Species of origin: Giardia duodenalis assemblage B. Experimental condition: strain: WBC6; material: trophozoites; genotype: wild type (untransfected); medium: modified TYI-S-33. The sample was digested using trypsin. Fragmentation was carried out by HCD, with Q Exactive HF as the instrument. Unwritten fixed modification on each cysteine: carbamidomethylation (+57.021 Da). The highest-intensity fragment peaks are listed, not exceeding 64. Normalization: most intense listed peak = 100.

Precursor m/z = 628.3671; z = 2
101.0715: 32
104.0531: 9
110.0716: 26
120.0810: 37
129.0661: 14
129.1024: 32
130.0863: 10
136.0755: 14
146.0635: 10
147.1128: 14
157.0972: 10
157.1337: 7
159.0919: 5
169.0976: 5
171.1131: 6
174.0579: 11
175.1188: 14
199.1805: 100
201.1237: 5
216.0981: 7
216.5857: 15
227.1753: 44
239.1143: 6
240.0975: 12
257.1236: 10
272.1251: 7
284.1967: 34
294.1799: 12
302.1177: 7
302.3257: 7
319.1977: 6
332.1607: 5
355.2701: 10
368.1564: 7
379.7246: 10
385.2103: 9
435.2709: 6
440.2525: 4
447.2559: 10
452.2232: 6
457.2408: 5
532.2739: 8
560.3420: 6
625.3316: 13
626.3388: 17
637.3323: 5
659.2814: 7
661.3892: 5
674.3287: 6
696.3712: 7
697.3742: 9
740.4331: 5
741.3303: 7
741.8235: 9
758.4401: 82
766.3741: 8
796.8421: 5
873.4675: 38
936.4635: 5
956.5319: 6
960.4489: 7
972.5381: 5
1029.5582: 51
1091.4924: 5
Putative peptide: LLGVDPTLQTAK (0.99)
Mods: none
Chemical formula: C56H98N14O18
Theoretical neutral mass: 1254.7184 Da
Precursor error: +1.0 ppm
Explained intensity: 57%
Measured neutral mass: 1254.720 Da
Peak assignments:
| m/z | ion |
|---|---|
| 147.1128 | y1 +K |
| 319.1977 | y3 +TA |
| 447.2559 | y4 +Q |
| 560.3420 | y5 +L |
| 661.3892 | y6 +T |
| 758.4401 | y7 +P |
| 379.7246 | y7(2+) |
| 873.4675 | y8 +D |
| 972.5381 | y9 +V |
| 1029.5582 | y10 +G |
| 227.1753 | b2 +LL |
| 284.1967 | b3 +G |
| 129.1024 | y1-H2O |
| 130.0863 | y1-NH3 |
| 201.1237 | y2-NH3 |
| 740.4331 | y7-H2O |
| 199.1805 | a2 |
| 157.0972 | internal GV |
| 171.1131 | internal LG |
| 272.1251 | internal GVD |
| 385.2103 | internal LGVD |
| 440.2525 | internal PTLQ |
| 101.0715 | Imm-Q |